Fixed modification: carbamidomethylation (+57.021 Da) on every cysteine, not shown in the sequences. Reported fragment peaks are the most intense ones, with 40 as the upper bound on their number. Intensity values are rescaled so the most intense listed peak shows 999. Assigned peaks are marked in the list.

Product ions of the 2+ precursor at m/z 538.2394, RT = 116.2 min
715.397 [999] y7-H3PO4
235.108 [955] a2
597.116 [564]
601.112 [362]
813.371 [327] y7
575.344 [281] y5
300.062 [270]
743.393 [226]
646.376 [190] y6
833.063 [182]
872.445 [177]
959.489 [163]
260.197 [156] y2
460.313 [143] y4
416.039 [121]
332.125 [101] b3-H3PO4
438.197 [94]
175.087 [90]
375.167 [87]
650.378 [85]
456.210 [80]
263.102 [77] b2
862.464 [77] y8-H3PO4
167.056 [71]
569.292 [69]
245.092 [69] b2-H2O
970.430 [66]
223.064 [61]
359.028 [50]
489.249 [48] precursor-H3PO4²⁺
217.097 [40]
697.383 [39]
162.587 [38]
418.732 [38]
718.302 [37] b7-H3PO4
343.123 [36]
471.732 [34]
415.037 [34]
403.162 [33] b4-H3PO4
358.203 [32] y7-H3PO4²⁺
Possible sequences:
  DFS[+79.9663]ADSLLK (99%)
Formula: C44H71N10O19P | Intensity explained: 53% | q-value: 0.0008 | Measured neutral mass: 1074.464 Da | Cleavage: one end was not made by the enzyme | Residues whose order the peaks leave open: D1-F2, S6-L7, L8-K9

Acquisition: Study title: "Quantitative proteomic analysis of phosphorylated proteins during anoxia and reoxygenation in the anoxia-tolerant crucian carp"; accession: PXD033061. Species sampled: Carassius carassius. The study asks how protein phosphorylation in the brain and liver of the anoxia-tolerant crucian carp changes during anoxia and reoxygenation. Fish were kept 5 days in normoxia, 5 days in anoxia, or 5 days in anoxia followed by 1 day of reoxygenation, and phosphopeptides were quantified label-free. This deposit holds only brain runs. Sample conditions: material: brain; extract: phosphopeptides (TiO2 enrichment). Proteins were subjected to digestion with trypsin. Note that the instrument was Q Exactive.